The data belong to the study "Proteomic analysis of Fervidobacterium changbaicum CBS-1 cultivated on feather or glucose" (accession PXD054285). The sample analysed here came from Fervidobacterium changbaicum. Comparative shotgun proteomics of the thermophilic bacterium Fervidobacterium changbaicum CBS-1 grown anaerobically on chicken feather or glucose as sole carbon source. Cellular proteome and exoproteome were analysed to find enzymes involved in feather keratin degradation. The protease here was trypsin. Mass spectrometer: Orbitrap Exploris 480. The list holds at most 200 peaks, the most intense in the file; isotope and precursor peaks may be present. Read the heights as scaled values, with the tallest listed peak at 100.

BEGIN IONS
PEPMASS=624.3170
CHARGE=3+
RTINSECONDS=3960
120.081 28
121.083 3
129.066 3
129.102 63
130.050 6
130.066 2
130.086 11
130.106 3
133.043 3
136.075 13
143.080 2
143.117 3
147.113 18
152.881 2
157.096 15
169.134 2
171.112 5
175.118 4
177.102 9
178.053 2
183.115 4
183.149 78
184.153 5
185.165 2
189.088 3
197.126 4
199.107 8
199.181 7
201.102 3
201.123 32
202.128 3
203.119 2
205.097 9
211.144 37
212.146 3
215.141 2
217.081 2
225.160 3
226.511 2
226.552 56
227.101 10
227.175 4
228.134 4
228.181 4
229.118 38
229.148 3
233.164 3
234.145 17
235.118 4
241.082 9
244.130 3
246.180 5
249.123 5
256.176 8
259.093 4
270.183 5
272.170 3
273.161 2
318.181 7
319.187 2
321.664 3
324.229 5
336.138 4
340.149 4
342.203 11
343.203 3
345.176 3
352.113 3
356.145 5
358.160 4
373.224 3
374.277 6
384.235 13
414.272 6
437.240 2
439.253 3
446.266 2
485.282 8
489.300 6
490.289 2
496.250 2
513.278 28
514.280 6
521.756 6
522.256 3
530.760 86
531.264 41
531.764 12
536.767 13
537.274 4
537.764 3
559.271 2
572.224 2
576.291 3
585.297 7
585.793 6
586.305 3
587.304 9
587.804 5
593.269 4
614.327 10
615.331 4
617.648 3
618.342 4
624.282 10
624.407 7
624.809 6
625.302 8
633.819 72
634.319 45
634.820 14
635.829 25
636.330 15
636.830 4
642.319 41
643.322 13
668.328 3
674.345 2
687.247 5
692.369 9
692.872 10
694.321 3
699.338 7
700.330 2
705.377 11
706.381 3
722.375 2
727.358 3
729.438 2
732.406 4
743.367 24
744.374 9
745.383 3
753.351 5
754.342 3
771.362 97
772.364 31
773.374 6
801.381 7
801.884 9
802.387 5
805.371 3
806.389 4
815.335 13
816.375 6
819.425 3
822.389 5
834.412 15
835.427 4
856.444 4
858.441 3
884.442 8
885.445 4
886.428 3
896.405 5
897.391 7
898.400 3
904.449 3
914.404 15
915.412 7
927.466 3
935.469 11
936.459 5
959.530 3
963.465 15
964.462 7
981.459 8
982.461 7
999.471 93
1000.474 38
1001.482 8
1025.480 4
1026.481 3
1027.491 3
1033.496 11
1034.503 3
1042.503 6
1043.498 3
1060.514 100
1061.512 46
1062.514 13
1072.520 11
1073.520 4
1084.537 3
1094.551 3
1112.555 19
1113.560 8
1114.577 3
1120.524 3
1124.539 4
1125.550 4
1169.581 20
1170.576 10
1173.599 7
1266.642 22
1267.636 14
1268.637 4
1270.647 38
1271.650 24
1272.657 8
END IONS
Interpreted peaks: 120.081 -> immonium F, 121.083 -> immonium F 13C, 129.102 -> a2+, 130.086 -> y1-NH3+, 147.113 -> y1+, 157.096 -> b2+, 234.145 -> y2+, 270.183 -> b3+, 318.181 -> int. IGF, 319.187 -> int. IGF 13C, 336.138 -> int. GFM, 345.176 -> y3-H2O+, 536.767 -> y9++, 537.274 -> y9++ 13C, 576.291 -> y10-H2O++, 585.297 -> y10++, 585.793 -> y10++ 13C, 587.304 -> b6-H2O+, 593.269 -> y5+, 633.819 -> y11++, 634.319 -> y11++ 13C, 634.820 -> y11++ 13C2, 694.321 -> y6+, 699.338 -> y12++, 801.381 -> y14++, 801.884 -> y14++ 13C, 802.387 -> y14++ 13C2, 805.371 -> y7-NH3+, 822.389 -> y7+, 935.469 -> y8+, 936.459 -> b9+, 1072.520 -> y9+, 1073.520 -> y9+ 13C, 1169.581 -> y10+, 1170.576 -> y10+ 13C, 1266.642 -> y11+, 1267.636 -> y11+ 13C, 1268.637 -> y11+ 13C2
Candidate: GVIGFMPPHLQTTEESK - 99%
Modifications: none
Elemental formula: C83H131N21O26S
Calculated mass: 1869.9295 Da
Explained intensity: 22%
Backbone bonds with an ion: 12 of 16
Species: Fervidobacterium changbaicum